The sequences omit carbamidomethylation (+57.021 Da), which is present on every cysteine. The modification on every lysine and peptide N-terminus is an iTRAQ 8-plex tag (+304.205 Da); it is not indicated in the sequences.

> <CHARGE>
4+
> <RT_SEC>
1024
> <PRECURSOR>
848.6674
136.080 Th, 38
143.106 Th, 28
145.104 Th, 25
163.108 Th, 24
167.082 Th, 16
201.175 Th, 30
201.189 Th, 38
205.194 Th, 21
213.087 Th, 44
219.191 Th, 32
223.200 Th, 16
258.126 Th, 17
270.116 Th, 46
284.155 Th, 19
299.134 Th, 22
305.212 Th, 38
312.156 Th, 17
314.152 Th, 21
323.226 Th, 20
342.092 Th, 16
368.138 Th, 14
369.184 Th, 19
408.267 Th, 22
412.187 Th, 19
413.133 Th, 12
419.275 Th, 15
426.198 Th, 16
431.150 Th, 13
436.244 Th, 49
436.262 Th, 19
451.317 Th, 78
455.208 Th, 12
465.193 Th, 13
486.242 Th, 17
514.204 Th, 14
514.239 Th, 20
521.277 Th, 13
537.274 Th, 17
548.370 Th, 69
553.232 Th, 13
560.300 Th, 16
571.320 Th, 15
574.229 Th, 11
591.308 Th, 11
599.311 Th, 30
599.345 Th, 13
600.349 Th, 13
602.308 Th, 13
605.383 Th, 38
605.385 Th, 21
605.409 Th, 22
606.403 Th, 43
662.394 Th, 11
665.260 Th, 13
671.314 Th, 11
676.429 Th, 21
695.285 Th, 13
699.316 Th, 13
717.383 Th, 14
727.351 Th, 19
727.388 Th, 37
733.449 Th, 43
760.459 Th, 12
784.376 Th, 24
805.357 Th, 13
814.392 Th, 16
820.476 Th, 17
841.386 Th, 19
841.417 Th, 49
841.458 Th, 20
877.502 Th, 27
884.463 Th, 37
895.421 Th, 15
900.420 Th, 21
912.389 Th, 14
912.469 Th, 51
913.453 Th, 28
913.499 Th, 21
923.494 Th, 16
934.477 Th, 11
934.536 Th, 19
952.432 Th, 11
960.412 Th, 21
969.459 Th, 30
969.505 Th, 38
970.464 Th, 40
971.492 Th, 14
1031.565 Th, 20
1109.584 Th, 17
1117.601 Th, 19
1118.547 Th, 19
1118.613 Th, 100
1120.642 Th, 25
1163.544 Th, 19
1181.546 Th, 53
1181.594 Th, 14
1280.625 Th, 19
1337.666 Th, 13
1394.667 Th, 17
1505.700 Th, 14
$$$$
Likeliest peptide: MYQGGAGPDVGGAGAAEDDYAP[Oxidation]SGGSGAGPK (prob. 0.95)
Modified residues: oxidation on P22; Chemical formula: C129[13C]14H219N39[15N]2O52S; Precursor mass error: +15.3 ppm; Explained intensity: 34%; Protein: Heat shock cognate 70 kDa protein (Ahy_B06g081994, A0A444YMG7); Order taken from the database: M1-Y2, A13-S23
Explained peaks: 451.317 is y1, 548.370 is y2, 1181.546 is b9, 912.469 is b6, 841.417 is b5, 733.449 is y5, 305.212 is whole tag, 727.388 is b3, 884.463 is a6, 599.311 is b2, 969.459 is b7, 877.502 is y7, 605.385 is y3, 676.429 is y4, 1163.544 is y23^2+, 934.536 is y8, 1117.601 is y10-NH3, 1280.625 is b10, 312.156 is int(PDV), 1394.667 is b12, 820.476 is y6, 426.198 is int(PDVGG), 895.421 is b6-NH3, 571.320 is a2, 1505.700 is b14-NH3, 1337.666 is b11, 952.432 is b7-NH3

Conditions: The specimen is from Arachis hypogaea. Experimental condition: run type: fraction series; material: shell; extract: high-pH reversed-phase peptide fraction; itraq channels: mixed treatment conditions. The digesting enzyme was trypsin. Spectra were acquired on TripleTOF 5600.